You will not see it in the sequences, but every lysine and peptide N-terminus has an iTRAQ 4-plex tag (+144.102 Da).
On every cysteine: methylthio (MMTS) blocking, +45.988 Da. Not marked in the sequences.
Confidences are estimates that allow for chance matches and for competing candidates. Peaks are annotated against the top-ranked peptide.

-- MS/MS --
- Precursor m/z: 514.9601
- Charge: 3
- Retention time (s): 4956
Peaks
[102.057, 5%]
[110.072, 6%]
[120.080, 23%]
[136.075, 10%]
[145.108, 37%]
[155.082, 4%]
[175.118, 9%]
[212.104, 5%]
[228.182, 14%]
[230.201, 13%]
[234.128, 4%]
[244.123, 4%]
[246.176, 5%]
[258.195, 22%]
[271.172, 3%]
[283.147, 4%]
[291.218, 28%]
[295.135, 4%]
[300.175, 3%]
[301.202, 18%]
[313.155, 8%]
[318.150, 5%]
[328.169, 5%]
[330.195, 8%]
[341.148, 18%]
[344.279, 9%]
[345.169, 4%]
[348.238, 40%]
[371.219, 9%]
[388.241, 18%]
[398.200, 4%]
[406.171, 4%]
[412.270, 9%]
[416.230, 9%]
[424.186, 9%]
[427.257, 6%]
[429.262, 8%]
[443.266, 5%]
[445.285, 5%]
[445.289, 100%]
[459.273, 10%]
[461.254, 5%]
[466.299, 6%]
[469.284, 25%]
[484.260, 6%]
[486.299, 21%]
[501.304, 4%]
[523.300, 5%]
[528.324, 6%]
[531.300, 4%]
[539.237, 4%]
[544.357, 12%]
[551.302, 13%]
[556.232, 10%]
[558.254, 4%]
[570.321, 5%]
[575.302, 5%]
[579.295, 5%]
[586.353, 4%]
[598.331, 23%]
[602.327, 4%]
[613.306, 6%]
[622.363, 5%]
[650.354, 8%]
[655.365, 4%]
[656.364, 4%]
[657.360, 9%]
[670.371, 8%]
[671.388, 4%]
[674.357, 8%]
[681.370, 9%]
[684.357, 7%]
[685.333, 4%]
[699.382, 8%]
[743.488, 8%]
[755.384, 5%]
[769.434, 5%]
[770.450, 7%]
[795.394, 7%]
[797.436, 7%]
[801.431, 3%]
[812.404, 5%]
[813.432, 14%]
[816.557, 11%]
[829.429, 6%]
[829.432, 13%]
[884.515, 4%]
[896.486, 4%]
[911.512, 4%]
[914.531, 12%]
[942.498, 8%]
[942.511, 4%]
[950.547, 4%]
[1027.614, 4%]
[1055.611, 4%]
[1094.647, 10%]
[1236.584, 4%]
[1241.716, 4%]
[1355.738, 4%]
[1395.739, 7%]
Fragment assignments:
m/z 145.108: whole tag
m/z 175.118: y1
m/z 330.195: b2
m/z 429.262: b3
m/z 461.254: y4
m/z 528.324: b4
m/z 558.254: y5-NH3
m/z 657.360: b5
m/z 671.388: y12(2+)
m/z 674.357: y6
m/z 770.450: b6
Shortlist:
1. GQVVELVVNGTQR: probable, 90%
Elemental formula: C63[13C]3H115N20[15N]O21 | Matched intensity: 11% | Bonds covered: 9 of 12 | Source protein: ATP synthase subunit b (atpF, B5ER46) | Protein's organism: Acidithiobacillus ferrooxidans | Neutral mass: 1541.858 Da | Residues the ladder does not order: V8-N9, G10-Q12

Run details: Species: Acidithiobacillus ferrooxidans ATCC 53993. Sample details: strain: ATCC 53993; material: cells; itraq mix: control (114), adapted to 100 mM CdSO4 (115), 60 min shock in 75 mM CdSO4 (116). The digesting enzyme was trypsin. Recorded on TripleTOF 5600.